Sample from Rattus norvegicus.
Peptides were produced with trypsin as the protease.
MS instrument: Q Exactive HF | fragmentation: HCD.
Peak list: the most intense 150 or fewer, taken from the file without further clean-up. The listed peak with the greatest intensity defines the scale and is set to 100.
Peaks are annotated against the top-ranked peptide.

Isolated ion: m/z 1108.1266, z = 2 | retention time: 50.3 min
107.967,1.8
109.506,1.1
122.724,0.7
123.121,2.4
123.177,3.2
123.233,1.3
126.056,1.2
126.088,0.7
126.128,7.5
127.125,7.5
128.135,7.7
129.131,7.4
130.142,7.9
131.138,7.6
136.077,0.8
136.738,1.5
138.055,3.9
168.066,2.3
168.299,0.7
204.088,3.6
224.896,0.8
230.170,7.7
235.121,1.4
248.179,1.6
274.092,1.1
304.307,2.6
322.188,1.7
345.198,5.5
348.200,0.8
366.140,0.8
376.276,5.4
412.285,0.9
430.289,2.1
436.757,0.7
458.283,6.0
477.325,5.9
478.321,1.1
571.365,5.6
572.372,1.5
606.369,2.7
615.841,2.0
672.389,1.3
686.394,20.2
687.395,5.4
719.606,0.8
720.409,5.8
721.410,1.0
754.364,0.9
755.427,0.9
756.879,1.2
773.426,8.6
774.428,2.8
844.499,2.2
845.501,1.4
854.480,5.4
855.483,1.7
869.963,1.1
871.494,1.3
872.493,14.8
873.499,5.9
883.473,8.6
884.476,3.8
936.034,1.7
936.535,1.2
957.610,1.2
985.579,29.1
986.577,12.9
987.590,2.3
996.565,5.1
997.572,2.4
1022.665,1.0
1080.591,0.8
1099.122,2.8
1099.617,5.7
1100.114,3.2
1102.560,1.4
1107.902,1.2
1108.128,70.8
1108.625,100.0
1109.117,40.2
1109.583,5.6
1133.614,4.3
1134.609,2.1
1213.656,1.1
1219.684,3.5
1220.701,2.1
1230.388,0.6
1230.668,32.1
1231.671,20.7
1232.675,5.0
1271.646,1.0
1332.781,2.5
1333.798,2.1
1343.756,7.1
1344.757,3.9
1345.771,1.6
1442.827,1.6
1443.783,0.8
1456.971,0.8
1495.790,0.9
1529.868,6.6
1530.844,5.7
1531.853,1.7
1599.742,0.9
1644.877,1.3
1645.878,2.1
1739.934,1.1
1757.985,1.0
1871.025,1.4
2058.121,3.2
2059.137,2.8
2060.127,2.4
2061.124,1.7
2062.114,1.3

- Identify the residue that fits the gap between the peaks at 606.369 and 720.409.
  Between the peaks lies a gap of 114.040, matching asparagine (N), for which the residue mass is 114.043.

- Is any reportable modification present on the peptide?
  Yes; a TMT 6/10/11-plex tag on the N-terminus and a TMT 6/10/11-plex tag on K15.

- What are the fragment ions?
  reporter ion: 126.13
reporter ion: 127.13
reporter ion: 128.14
reporter ion: 129.13
reporter ion: 130.14
reporter ion: 131.14
imm(Y): 136.08
cleaved tag: 230.17
int. PH: 235.12
b1: 345.20
y1: 376.28
a2: 430.29
b2: 458.28
y2: 477.33
b3: 571.37
b3 M+1: 572.37
y3: 606.37
y8^2+: 615.84
y9^2+: 672.39
b4: 686.39
b4 M+1: 687.40
y4: 720.41
y4 M+1: 721.41
b5-H2O: 755.43
b5: 773.43
b5 M+1: 774.43
a6: 844.50
a6 M+1: 845.50
b6-H2O: 854.48
b6-H2O M+1: 855.48
b13^2+: 869.96
b6: 872.49
b6 M+1: 873.50
y5: 883.47
y5 M+1: 884.48
y14^2+: 936.03
y14^2+ M+1: 936.54
b7: 985.58
b7 M+1: 986.58
y6: 996.57
y6 M+1: 997.57
precursor-H2O^2+: 1099.12
precursor-NH3^2+: 1099.62
precursor-NH3^2+ M+1: 1100.11
precursor^2+: 1108.13
precursor^2+ M+1: 1108.63
y7: 1133.61
y7 M+1: 1134.61
y8-NH3: 1213.66
b9: 1219.68
y8: 1230.67
y8 M+1: 1231.67
y8 M+2: 1232.68
b10: 1332.78
y9: 1343.76
y9 M+1: 1344.76
y9 M+2: 1345.77
y10: 1442.83
y11: 1529.87
y12: 1644.88
y12 M+1: 1645.88
y13-H2O: 1739.93
y13: 1757.99
y14: 1871.03

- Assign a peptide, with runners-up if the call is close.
  [TMT6plex]-DLLDSVLPHLYNETK[TMT6plex]
Confidence: 99%

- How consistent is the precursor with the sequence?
  Calculation gives m/z 1108.1224, hence an error of +3.8 ppm.

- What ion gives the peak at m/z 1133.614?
  Peak m/z 1133.614 -> y7: the last 7 residues (HLYNETK), charge 1+.